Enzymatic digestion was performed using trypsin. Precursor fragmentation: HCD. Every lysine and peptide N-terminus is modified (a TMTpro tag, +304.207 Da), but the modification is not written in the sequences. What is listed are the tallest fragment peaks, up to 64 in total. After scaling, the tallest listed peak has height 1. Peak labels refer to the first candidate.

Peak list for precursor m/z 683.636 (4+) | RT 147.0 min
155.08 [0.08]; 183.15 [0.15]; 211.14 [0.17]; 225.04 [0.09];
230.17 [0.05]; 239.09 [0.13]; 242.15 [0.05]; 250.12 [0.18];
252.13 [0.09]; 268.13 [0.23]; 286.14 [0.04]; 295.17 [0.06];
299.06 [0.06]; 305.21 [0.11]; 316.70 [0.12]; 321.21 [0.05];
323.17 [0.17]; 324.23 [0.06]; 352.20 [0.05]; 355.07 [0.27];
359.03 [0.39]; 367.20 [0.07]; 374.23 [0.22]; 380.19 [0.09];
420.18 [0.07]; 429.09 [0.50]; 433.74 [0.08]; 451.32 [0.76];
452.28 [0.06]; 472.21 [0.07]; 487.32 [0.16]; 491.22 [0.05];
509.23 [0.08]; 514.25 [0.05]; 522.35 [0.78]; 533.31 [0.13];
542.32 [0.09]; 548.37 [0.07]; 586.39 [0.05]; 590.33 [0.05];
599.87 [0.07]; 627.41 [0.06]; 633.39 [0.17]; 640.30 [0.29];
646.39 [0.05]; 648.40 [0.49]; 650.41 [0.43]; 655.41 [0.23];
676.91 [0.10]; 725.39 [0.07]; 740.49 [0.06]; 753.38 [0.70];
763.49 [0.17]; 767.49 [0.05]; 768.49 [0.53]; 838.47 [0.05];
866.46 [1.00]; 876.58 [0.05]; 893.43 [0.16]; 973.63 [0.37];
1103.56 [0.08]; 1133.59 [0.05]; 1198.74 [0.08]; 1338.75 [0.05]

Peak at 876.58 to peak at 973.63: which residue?
Measured gap 97.05 versus residue mass 97.05: a match to proline (P).

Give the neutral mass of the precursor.
The calculation (m/z − 1.00728) × 4 returns 2730.515 Da.

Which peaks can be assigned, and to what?
451.32 = y1, 522.35 = y2, 650.41 = y3, 763.49 = y4, 876.58 = y5, 973.63 = y6, 487.32 = y6^2, 1198.74 = y9, 599.87 = y9^2, 648.40 = y10^2, 676.91 = y11^2, 472.21 = b1, 640.30 = b3, 753.38 = b4, 866.46 = b5, 633.39 = y3-NH3, 542.32 = b3-H3PO4, 655.41 = b4-H3PO4, 768.49 = b5-H3PO4, 1133.59 = b8-H2O, 1338.75 = b11-H3PO4, 725.39 = a4, 838.47 = a5, 155.08 = GP internal, 183.15 = LP-CO internal, 211.14 = LP internal, 242.15 = LQ internal, 252.13 = GPP internal, 268.13 = PST-H2O internal, 286.14 = PST internal, 323.17 = PPGA internal, 324.23 = LLP internal, 452.28 = PLLQ internal, 514.25 = PSTVE internal, 533.31 = PPGAPL internal, 305.21 = intact tag

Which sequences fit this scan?
S[Phospho]PALLPSTVEGPPGAPLLQAK
Est. probability: 0.99

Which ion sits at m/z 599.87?
Ion: y9^2. m/z: 599.87. Corresponds to the last 9 residues (PGAPLLQAK), charge 2+.

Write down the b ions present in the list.
b1, b3, b4 and b5.

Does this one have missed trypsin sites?
There are none.

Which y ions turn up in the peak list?
y1, y2, y3, y4, y5, y6, y9, y10 and y11.